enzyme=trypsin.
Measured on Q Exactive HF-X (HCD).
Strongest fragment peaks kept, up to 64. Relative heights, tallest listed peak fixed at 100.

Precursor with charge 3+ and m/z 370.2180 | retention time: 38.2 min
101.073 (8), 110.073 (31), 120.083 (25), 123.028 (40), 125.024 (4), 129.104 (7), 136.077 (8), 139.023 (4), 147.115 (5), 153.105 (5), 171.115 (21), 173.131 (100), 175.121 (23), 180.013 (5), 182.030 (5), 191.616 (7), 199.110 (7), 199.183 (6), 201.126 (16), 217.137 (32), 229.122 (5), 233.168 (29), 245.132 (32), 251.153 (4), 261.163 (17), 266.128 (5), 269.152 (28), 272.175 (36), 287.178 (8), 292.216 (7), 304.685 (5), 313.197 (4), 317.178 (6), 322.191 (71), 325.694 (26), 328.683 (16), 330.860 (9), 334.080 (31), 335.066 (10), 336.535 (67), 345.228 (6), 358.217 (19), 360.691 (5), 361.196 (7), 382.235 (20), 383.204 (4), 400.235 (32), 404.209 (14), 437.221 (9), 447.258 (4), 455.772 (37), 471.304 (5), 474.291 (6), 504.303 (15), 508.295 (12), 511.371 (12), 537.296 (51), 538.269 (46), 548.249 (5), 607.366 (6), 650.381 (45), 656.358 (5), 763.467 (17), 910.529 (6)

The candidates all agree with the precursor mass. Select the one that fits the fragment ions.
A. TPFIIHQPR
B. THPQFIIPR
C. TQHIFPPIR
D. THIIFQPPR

A, sequence TPFIIHQPR. Count the b and y ions that match: 13 for A, 3 for B, 2 for C and 3 for D.

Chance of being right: 99%
Explained peaks: y1+ +R at 175.12; y2+ +P at 272.18; y3+ +Q at 400.24; y4+ +H at 537.30; y4++ at 269.15; y5+ +I at 650.38; y5++ at 325.69; y6+ +I at 763.47; y6++ at 382.24; y7+ +F at 910.53; y7++ at 455.77; y8++ +P at 504.30; y8+++ at 336.54; b2+ +TP at 199.11; y5-NH3++ at 317.18; y7-NH3++ at 447.26; a2+ at 171.12; internal PFI at 358.22; internal PFII at 471.30; imm. Q at 101.07; imm. H at 110.07; imm. F at 120.08